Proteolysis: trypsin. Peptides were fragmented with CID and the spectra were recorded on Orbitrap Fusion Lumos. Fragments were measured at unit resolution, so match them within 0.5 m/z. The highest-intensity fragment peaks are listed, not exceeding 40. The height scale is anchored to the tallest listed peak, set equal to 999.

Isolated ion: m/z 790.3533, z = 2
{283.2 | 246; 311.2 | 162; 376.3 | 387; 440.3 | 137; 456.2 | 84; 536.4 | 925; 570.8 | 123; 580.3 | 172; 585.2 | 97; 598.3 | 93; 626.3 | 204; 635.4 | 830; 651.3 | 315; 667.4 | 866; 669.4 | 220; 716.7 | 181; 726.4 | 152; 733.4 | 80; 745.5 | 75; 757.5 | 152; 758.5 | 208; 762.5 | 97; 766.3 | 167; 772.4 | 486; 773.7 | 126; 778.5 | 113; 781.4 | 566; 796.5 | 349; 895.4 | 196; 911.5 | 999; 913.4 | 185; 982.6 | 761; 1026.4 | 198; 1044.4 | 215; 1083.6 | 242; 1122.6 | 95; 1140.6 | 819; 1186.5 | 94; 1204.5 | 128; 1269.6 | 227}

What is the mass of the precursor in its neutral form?
First m/z − 1.00728, then × 2: 1578.692 Da.

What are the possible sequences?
{"FYEGTADEMC(+57.02)K(+229.16)": "99%"}

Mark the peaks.
- y(1), 376.3
- y(2), 536.4
- y(3), 667.4
- y(4), 796.5
- y(5), 911.5
- y(5) 2+, 456.2
- y(6), 982.6
- y(7), 1083.6
- y(8), 1140.6
- y(8) 2+, 570.8
- y(9), 1269.6
- y(9) 2+, 635.4
- b(2), 311.2
- b(3), 440.3
- b(5), 598.3
- b(6), 669.4
- b(8), 913.4
- b(9), 1044.4
- b(10), 1204.5
- y(4)-H2O, 778.5
- y(8)-H2O, 1122.6
- y(9)-H2O 2+, 626.3
- b(5)-H2O, 580.3
- b(6)-H2O, 651.3
- b(7)-H2O, 766.3
- b(8)-H2O, 895.4
- b(9)-H2O, 1026.4
- b(10)-H2O, 1186.5
- a(2), 283.2
- p-H2O 2+, 781.4

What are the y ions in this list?
y1, y2, y3, y4, y5, y6, y7, y8 and y9.

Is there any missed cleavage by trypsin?
Missed cleavages: none.

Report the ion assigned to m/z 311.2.
The peak at m/z 311.2 is b(2): the first 2 residues (FY), charge 1+.

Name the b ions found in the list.
b2, b3, b5, b6, b8, b9 and b10.